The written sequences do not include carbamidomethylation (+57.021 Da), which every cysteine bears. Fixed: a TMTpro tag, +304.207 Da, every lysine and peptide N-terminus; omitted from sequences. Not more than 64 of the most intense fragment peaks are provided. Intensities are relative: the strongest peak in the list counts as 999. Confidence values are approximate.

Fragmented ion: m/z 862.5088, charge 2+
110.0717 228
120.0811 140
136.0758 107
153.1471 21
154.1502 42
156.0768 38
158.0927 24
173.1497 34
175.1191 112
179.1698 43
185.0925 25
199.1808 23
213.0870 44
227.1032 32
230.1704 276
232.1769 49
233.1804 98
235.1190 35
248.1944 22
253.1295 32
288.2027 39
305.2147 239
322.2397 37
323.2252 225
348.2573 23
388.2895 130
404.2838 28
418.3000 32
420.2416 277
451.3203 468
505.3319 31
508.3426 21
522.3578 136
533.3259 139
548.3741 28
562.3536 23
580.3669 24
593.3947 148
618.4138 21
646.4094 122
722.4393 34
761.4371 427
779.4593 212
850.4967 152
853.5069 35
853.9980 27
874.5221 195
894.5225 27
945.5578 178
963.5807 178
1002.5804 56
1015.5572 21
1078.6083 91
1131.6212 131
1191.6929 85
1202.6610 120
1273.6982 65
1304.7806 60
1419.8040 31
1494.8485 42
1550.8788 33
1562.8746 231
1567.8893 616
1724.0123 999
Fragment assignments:
ion	m/z
y1	451.3203
y2	522.3578
y3	593.3947
y4	722.4393
y5	779.4593
y6	850.4967
y7	963.5807
y8	1078.6083
y9	1191.6929
y10	1304.7806
b1	420.2416
b2	533.3259
b3	646.4094
b4	761.4371
b5	874.5221
b6	945.5578
b7	1002.5804
b8	1131.6212
b9	1202.6610
b10	1273.6982
a2	505.3319
a3	618.4138
parent-H2O^2+	853.5069
parent-NH3^2+	853.9980
parent	1724.0123
whole tag	305.2147
Best hit: DILDLAGEAAK, 0.99
Elemental formula: C64[13C]14H132N14[15N]4O24
Calculated mass: 1723.0013 Da
Backbone bonds with an ion: 10 of 10
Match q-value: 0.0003
Species: Python bivittatus
Observed mass: 1723.003 Da
Order not shown by the fragments: none

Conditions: The sample material stems from Python bivittatus. Experimental condition: material: heart ventricle tissue; mixed: pooled feeding timepoints (TMT multiplex). Cleavage enzyme: trypsin. What were the spectra measured on? Q Exactive HF-X. Processing: isotope clusters collapsed and converted to charge 1; other peaks left as measured.